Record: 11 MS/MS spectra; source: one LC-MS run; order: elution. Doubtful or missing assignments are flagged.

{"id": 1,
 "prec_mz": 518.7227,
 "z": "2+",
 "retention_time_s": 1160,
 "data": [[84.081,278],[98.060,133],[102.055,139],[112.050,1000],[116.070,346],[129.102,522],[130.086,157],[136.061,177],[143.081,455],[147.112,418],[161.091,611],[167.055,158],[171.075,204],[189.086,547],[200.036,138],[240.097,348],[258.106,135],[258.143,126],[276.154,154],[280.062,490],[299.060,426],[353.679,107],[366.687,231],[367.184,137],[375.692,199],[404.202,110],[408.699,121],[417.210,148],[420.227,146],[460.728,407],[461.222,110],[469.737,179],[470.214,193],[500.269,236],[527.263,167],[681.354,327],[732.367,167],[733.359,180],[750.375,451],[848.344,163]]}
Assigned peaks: 147.112 [y1]; 681.354 [y6]; 848.344 [y7]; 189.086 [b2]; 129.102 [y1-H2O]; 130.086 [y1-NH3]; 750.375 [y7-H3PO4]; 375.692 [y7-H3PO4++]; 171.075 [b2-H2O]; 258.106 [b3-H3PO4]; 161.091 [a2]; 469.737 [p-H3PO4++]; 84.081 [immonium K-NH3]
Potential peptides:
#1 STS[+79.9663]TSSMKK 0.80

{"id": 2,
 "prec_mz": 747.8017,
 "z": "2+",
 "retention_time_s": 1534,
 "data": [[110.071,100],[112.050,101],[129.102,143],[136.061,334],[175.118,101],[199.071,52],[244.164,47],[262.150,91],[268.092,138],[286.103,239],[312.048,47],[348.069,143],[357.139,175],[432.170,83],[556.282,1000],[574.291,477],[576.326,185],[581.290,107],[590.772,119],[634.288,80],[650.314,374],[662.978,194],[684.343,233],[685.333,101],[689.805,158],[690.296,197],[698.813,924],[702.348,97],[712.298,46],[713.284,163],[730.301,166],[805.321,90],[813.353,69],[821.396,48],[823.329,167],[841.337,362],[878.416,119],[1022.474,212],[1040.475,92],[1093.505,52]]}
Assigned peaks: 175.118 [y1]; 262.150 [y2]; 432.170 [b5]; 713.284 [b8]; 841.337 [b9]; 556.282 [y5-H3PO4]; 684.343 [y6-H3PO4]; 821.396 [y7-H3PO4]; 878.416 [y8-H3PO4]; 1022.474 [y10-H3PO4]; 1093.505 [y11-H3PO4]; 590.772 [y12-H3PO4++]; 634.288 [y13-H3PO4++]; 199.071 [b2-H2O]; 286.103 [b3-H2O]; 357.139 [b4-H2O]; 823.329 [b9-H2O]; 698.813 [p-H3PO4++]; 110.071 [immonium H]
Potential peptides:
#1 [+42.0106]-SSSAGSGHQPS[+79.9663]QSR 0.65
#2 [+42.0106]-SSSAGS[+79.9663]GHQPSQSR 0.30
The peaks do not settle the modification site.

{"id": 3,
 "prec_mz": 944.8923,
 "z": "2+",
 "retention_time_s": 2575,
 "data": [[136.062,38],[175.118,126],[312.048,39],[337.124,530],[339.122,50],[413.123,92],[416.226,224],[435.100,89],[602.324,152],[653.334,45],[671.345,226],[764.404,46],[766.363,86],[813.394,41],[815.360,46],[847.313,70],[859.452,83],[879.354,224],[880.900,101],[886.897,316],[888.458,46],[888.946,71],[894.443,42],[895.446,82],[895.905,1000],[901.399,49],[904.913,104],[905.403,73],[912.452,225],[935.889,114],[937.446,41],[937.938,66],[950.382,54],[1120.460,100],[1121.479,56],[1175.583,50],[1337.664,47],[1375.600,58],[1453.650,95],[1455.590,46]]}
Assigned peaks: 175.118 [y1]; 416.226 [y4]; 671.345 [y7]; 912.452 [y10]; 815.360 [y16++]; 653.334 [y7-H2O]; 894.443 [y10-H2O]; 1455.590 [y15-H2O]; 766.363 [y16-H3PO4++]; 879.354 [b9-H3PO4]; 1120.460 [b12-H3PO4]; 1375.600 [b15-H3PO4]; 895.905 [p-H3PO4++]; 935.889 [p-H2O++]
Potential peptides:
#1 SGDRSGYSS[+79.9663]PGSPGTPGSR 0.75
#2 SGDRSGYS[+79.9663]SPGSPGTPGSR 0.10
The peaks do not settle the modification site.

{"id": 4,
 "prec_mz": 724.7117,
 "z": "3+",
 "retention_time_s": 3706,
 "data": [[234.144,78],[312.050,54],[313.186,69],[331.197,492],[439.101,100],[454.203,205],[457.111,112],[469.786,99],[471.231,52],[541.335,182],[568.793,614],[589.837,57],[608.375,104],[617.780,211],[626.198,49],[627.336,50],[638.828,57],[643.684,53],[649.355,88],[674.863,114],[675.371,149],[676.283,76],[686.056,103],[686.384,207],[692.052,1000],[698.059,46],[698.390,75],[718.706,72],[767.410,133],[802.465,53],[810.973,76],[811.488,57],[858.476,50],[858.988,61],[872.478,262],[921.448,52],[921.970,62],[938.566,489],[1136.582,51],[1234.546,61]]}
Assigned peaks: 234.144 [y2]; 331.197 [y3]; 541.335 [y5]; 938.566 [y9]; 469.786 [y9++]; 454.203 [b4]; 1234.546 [b10]; 617.780 [b10++]; 313.186 [y3-H2O]; 810.973 [y15-H3PO4++]; 1136.582 [b10-H3PO4]; 568.793 [b10-H3PO4++]; 767.410 [b14-H3PO4++]; 872.478 [b16-H3PO4++]; 692.052 [p-H3PO4+++]; 718.706 [p-H2O+++]; 608.375 [int(PATKPL)]
Potential peptides:
#1 [-17.0265]-QRADSRES[+79.9663]LKPATKPLPSK 0.55
#2 [-17.0265]-QRADS[+79.9663]RESLKPATKPLPSK 0.35
The peaks do not settle the modification site.

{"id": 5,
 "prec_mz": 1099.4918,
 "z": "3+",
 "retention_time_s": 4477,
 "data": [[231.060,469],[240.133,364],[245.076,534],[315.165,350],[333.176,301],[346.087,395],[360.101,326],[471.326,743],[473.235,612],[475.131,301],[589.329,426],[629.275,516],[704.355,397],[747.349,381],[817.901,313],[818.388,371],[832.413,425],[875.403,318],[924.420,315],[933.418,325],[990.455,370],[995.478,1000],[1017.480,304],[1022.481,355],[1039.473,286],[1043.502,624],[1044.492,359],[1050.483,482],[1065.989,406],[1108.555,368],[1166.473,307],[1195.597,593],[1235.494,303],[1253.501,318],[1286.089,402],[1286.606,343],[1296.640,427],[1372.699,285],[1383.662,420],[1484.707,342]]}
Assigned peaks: 333.176 [y3]; 589.329 [y5]; 704.355 [y6]; 832.413 [y7]; 995.478 [y8]; 1108.555 [y9]; 1195.597 [y10]; 1296.640 [y11]; 1383.662 [y12]; 1484.707 [y13]; 924.420 [y16++]; 1022.481 [y18++]; 1065.989 [y19++]; 473.235 [b4]; 1166.473 [b10]; 1253.501 [b11]; 315.165 [y3-H2O]; 1235.494 [b11-H2O]
Potential peptides:
#1 SEKQSS[+79.9663]PDQVSPVSEM[+15.9949]TSTSLYQDKQEGK 0.75
#2 SEKQS[+79.9663]SPDQVSPVSEM[+15.9949]TSTSLYQDKQEGK 0.20
The peaks do not settle the modification site.

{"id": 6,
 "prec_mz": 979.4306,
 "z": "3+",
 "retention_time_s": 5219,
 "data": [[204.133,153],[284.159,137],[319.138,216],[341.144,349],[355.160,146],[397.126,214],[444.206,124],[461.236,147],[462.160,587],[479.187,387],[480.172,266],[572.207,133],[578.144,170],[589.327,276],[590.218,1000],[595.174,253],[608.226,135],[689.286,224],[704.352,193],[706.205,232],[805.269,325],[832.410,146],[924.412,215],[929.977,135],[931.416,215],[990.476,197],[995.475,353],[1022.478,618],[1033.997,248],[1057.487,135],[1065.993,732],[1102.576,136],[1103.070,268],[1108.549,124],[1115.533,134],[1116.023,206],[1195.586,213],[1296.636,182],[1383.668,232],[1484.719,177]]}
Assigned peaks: 204.133 [y2]; 461.236 [y4]; 589.327 [y5]; 704.352 [y6]; 832.410 [y7]; 995.475 [y8]; 1108.549 [y9]; 1195.586 [y10]; 1296.636 [y11]; 1383.668 [y12]; 1484.719 [y13]; 595.174 [b5]; 444.206 [y4-NH3]; 578.144 [b5-NH3]; 706.205 [b6-NH3]; 805.269 [b7-NH3]; 284.159 [int(VSP)]; 341.144 [int(PDQ)]
Potential peptides:
#1 QSS[+79.9663]PDQVSPVSEMTSTSLYQDKQEGK 0.70
#2 QS[+79.9663]SPDQVSPVSEMTSTSLYQDKQEGK 0.20
The peaks do not settle the modification site.

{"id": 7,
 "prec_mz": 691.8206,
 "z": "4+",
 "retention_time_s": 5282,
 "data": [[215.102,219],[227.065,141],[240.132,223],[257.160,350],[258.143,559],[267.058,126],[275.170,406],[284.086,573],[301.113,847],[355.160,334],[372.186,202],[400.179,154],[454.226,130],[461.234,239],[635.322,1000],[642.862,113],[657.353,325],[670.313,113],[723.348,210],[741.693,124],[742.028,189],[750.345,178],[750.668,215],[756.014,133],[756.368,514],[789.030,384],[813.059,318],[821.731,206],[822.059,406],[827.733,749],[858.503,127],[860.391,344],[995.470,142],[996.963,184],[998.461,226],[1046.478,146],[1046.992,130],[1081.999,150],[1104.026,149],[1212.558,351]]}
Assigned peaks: 275.170 [y2]; 461.234 [y4]; 657.353 [y6]; 635.322 [y11++]; 670.313 [y16+++]; 756.014 [y18+++]; 789.030 [y19+++]; 822.059 [y20+++]; 860.391 [y21+++]; 301.113 [b3]; 400.179 [b4]; 257.160 [y2-H2O]; 258.143 [y2-NH3]; 284.086 [b3-NH3]; 372.186 [a4]; 215.102 [int(DV)]
Potential peptides:
#1 GQDVVQEWRETS[+79.9663]PTREEPVGEQK 0.80
#2 GQDVVQEWRET[+79.9663]SPTREEPVGEQK 0.10
The peaks do not settle the modification site.

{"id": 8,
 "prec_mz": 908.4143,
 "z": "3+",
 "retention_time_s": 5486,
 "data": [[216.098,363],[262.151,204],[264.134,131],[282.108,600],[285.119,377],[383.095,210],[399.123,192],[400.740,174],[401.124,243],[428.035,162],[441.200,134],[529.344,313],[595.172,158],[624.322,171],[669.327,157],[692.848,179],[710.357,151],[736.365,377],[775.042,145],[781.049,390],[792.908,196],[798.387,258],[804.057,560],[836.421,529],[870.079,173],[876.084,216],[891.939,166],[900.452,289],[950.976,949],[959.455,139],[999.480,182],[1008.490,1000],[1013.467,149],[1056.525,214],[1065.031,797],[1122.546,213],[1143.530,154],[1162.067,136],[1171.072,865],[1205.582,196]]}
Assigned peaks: 529.344 [y4]; 400.740 [y6++]; 624.322 [y11++]; 692.848 [y12++]; 736.365 [y13++]; 792.908 [y14++]; 836.421 [y15++]; 900.452 [y16++]; 950.976 [y17++]; 1008.490 [y18++]; 1065.031 [y19++]; 1122.546 [y20++]; 1171.072 [y21++]; 781.049 [y21+++]; 216.098 [b2]; 383.095 [b3]; 595.172 [b5]; 891.939 [y16-NH3++]; 999.480 [y18-H2O++]; 1162.067 [y21-H2O++]; 1205.582 [y22-H3PO4++]; 285.119 [b3-H3PO4]; 441.200 [int(PDLD)]
Potential peptides:
#1 TNS[+79.9663]PDLDTQSLSHSSGTDRDLLQR 0.99
Modifications: phosphorylation on S3; Residues whose order the peaks leave open: T1-N2, S14-D18, R19-D20, L21-R24

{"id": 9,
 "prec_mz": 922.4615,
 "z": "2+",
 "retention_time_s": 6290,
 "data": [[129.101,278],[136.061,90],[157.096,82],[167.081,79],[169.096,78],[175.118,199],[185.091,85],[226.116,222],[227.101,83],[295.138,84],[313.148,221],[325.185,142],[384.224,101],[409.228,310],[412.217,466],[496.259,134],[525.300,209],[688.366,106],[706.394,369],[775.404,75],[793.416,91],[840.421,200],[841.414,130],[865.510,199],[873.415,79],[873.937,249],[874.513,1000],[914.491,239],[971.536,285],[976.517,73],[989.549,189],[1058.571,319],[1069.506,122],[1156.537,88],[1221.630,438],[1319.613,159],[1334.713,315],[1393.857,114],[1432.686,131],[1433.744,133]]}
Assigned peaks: 175.118 [y1]; 409.228 [y3]; 496.259 [y4]; 706.394 [y6]; 1069.506 [y9]; 1156.537 [y10]; 1319.613 [y11]; 1432.686 [y12]; 185.091 [b2]; 313.148 [b3]; 412.217 [b4]; 525.300 [b5]; 688.366 [b6]; 775.404 [b7]; 971.536 [y9-H3PO4]; 1058.571 [y10-H3PO4]; 1221.630 [y11-H3PO4]; 1334.713 [y12-H3PO4]; 167.081 [b2-H2O]; 295.138 [b3-H2O]; 157.096 [a2]; 384.224 [a4]; 226.116 [int(PQ)]; 325.185 [int(PQV)]
Potential peptides:
#1 SPQVLYSPVS[+79.9663]PLSPHR 0.85
#2 SPQVLYS[+79.9663]PVSPLSPHR 0.10
The peaks do not settle the modification site.
Modifications: phosphorylation on S10; Residues whose order the peaks leave open: S1-P2, P8-S10, P11-L12, P14-H15

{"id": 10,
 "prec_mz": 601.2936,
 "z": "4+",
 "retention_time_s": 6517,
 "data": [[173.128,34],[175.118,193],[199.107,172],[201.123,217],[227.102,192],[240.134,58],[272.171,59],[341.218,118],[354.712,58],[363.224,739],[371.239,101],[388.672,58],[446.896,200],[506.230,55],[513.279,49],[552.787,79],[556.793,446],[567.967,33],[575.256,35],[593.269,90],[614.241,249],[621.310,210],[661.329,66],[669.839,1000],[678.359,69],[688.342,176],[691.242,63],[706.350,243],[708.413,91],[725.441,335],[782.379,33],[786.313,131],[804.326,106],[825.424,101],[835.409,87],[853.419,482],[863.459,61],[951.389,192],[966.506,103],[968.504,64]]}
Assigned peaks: 175.118 [y1]; 371.239 [y3]; 725.441 [y6]; 363.224 [y6++]; 513.279 [y9++]; 556.793 [y10++]; 621.310 [y11++]; 669.839 [y12++]; 446.896 [y12+++]; 691.242 [b6]; 804.326 [b7]; 951.389 [b8]; 708.413 [y6-NH3]; 354.712 [y6-NH3++]; 661.329 [y12-NH3++]; 506.230 [b5-H3PO4]; 593.269 [b6-H3PO4]; 706.350 [b7-H3PO4]; 786.313 [b7-H2O]; 853.419 [b8-H3PO4]; 966.506 [b9-H3PO4]; 173.128 [int(SI-CO)]; 199.107 [int(PT)]; 201.123 [int(SI)]; 227.102 [int(PE)]; 614.241 [int(PESGQD)]
Potential peptides:
#1 ALS[+79.9663]HDSIFIPESGQDPTRPVR 0.90
#2 ALSHDS[+79.9663]IFIPESGQDPTRPVR 0.05
The peaks do not settle the modification site.
Modifications: phosphorylation on S3; Residues whose order the peaks leave open: A1-S6, G13-D15, P16-R18, P19-V20

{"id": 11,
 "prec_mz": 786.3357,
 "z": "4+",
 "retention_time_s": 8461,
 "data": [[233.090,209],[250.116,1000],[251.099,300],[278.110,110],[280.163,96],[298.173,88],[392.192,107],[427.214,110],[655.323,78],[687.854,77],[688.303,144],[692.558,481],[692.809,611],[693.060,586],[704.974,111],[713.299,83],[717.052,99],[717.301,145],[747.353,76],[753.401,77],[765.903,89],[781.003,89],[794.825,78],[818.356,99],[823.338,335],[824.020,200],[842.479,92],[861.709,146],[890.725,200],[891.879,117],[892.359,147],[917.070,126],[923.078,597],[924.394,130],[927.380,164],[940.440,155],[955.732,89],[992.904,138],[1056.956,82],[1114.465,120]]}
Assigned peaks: 392.192 [y6++]; 955.732 [y24+++]; 278.110 [b2]; 713.299 [y12-H3PO4++]; 794.825 [y13-H3PO4++]; 823.338 [y14-H3PO4++]; 891.879 [y15-H3PO4++]; 927.380 [y16-H3PO4++]; 992.904 [y17-H3PO4++]; 1056.956 [y18-H3PO4++]; 1114.465 [y19-H3PO4++]; 250.116 [a2]
Potential peptides:
#1 NYPSLELDKMAHGYGEES[+79.9663]EEERGHER 0.90
Modifications: phosphorylation on S18; Residues whose order the peaks leave open: N1-Y2, P3-E20, E21-R26

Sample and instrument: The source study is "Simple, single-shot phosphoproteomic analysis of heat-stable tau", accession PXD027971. The study covers Macaca mulatta and Rattus norvegicus. Recorded for this sample: material: dorsolateral prefrontal cortex; time: 25.3 years of age; age group: aged; extract: heat-stable fraction, TiO2 phosphopeptide enrichment. The proteins were cleaved with trypsin. Acquisition instrument: Q Exactive.